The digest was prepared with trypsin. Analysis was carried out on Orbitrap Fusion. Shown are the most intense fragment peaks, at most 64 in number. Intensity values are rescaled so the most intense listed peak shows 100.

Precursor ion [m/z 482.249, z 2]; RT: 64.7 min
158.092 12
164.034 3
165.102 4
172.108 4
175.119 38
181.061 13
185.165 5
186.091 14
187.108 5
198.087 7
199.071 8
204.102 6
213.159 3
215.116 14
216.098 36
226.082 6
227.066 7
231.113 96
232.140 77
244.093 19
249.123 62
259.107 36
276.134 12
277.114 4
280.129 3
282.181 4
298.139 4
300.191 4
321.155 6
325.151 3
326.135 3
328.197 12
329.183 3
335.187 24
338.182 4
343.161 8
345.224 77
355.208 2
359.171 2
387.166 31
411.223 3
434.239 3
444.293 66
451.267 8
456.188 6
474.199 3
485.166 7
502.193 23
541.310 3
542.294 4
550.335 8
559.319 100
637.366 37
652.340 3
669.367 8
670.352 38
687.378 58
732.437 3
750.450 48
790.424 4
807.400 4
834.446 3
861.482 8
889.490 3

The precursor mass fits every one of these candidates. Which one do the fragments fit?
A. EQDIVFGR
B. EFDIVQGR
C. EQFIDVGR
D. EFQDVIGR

Answer: D

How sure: very strong
What each peak is:
mz,ion
559.32,y5
232.14,y2
345.22,y3
444.29,y4
249.12,a2
687.38,y6
175.12,y1
670.35,y6-NH3
216.10,int QD-CO
259.11,b2-H2O
387.17,b3-H2O
335.19,y6-H2O(2+)
502.19,b4-H2O
244.09,int QD
215.12,y2-NH3
328.20,y3-NH3
276.13,int FQ
158.09,y1-NH3
343.16,int QDV
669.37,y6-H2O
185.17,int VI-CO
542.29,y5-NH3
277.11,b2
834.45,y7
213.16,int VI
541.31,y5-H2O